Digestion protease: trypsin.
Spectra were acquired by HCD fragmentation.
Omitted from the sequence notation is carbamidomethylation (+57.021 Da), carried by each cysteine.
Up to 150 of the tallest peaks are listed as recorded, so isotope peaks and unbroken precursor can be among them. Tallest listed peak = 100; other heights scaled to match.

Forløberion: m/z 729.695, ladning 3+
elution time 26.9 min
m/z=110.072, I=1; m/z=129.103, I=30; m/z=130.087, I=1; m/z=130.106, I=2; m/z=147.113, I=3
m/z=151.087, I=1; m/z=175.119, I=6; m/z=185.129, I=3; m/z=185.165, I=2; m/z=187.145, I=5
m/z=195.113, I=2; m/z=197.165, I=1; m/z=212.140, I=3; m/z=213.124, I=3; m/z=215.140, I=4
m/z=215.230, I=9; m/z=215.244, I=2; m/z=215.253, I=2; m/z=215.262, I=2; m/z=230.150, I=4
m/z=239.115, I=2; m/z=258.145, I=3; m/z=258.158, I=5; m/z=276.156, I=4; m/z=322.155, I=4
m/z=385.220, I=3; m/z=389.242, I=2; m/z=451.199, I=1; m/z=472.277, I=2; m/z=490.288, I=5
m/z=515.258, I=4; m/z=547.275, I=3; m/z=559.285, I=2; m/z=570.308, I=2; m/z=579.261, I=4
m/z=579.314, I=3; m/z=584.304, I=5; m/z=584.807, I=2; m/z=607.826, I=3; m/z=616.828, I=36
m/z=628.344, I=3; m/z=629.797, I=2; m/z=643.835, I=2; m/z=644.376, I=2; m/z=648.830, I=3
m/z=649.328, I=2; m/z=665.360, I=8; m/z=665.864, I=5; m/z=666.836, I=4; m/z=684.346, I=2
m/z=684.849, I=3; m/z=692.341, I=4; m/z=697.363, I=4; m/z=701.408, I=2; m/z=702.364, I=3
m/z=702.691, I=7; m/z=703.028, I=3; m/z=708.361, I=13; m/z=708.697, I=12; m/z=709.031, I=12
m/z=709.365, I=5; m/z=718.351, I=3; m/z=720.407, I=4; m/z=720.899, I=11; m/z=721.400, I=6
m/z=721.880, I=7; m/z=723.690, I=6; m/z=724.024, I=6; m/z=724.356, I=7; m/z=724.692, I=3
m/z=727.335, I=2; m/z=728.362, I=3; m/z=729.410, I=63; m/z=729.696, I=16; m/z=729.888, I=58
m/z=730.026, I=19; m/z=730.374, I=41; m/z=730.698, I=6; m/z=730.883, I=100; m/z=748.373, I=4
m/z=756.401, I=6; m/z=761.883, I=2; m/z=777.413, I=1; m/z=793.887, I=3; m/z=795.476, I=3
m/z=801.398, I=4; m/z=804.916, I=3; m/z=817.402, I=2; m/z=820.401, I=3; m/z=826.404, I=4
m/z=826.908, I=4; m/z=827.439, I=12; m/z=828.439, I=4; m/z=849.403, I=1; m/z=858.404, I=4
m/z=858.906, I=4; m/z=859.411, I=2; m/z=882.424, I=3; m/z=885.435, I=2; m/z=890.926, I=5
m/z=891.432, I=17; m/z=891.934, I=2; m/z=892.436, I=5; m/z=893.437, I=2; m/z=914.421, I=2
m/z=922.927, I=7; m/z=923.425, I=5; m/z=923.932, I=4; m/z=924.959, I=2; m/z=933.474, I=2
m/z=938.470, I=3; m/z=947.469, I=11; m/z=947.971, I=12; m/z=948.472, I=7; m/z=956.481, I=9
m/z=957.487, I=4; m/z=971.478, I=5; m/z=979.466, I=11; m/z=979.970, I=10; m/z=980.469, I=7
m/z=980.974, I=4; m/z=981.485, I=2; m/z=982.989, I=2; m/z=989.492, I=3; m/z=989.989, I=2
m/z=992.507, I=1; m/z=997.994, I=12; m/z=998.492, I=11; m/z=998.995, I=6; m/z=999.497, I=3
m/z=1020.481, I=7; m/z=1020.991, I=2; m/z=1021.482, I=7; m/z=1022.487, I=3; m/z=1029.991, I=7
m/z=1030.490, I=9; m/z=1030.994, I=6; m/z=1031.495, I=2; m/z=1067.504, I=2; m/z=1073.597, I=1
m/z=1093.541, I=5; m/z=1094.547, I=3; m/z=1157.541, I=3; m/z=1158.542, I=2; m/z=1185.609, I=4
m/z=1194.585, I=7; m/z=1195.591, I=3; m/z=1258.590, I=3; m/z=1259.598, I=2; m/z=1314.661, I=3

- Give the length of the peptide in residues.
  Number of residues: 18.

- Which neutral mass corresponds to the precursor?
  Mass (neutral) 2186.063 Da, computed as (m/z − 1.00728) × 3.

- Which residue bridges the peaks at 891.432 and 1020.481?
  Subtraction gives 129.049, which matches the residue mass of glutamate (E) (129.043).

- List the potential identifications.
  KTLEEEAKTHEAQIQEM(ox)R (near certain, 99%)

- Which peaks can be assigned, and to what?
  730.026 precursor(3+) iso1, 891.432 y7, 729.696 precursor(3+), 708.361 precursor-64(3+), 709.031 precursor-64(3+) iso2, 997.994 b17-18(2+), 827.439 y7-64, 708.697 precursor-64(3+) iso1, 947.971 y16-64(2+) iso1, 998.492 b17-18(2+) iso1, 979.466 y16(2+), 947.469 y16-64(2+), 979.970 y16(2+) iso1, 956.481 y8-64, 1030.490 y17(2+) iso1, 1020.481 y8, 1029.991 y17(2+), 1021.482 y8 iso1, 922.927 y15(2+), 1194.585 y10-64, 724.356 precursor-18(3+) iso2, 948.472 y16-64(2+) iso2, 980.469 y16(2+) iso2, 756.401 y6-64, 998.995 b17-18(2+) iso2, 1030.994 y17(2+) iso2, 175.119 y1, 724.024 precursor-18(3+) iso1, 723.690 precursor-18(3+), 1093.541 y9-64, 892.436 y7 iso1, 890.926 y15-64(2+), 584.304 b10(2+), 923.425 y15(2+) iso1, 709.365 precursor-64(3+) iso3, 258.158 y2-64, 957.487 y8-64 iso1, 826.404 y14-64(2+), 322.155 y2, 579.261 y4, 230.150 b2, 515.258 y4-64, 858.404 y14(2+), 692.341 y5, 858.906 y14(2+) iso1, 828.439 y7-64 iso1, 748.373 b13(2+), 826.908 y14-64(2+) iso1, 801.398 b7, 980.974 y16(2+) iso3, 923.932 y15(2+) iso2, 1258.590 y10, 213.124 b2-17, 793.887 y13(2+), 1157.541 y9, 724.692 precursor-18(3+) iso3, 999.497 b17-18(2+) iso3, 1022.487 y8 iso2, 820.401 y6, 648.830 b11(2+), 212.140 b2-18, 1094.547 y9-64 iso1, 628.344 y5-64, 804.916 b14(2+), 684.849 y11-18(2+), 1195.591 y10-64 iso1, 649.328 b11(2+) iso1, 684.346 b12(2+), 1031.495 y17(2+) iso3, 1259.598 y10 iso1, 933.474 b16(2+), 584.807 b10(2+) iso1, 1158.542 y9 iso1, 893.437 y7 iso2, 629.797 y10(2+), 924.959 b16-17(2+), 914.421 y15-17(2+), 472.277 b4, 859.411 y14(2+) iso2, 761.883 y13-64(2+), 110.072 immonium H, 849.403 y14-18(2+), 451.199 y3

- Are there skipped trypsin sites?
  2, located after K1 and K8.

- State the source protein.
  Myosin-9 (MYH9, P35579, Homo sapiens), residues 1174 to 1191.

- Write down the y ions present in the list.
  y1, y2, y3, y4, y5, y6, y7, y8, y9, y10, y13, y14, y15, y16 and y17.

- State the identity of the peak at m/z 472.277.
  You are looking at b4 at m/z 472.277, which corresponds to the first 4 residues (KTLE), charge 1+.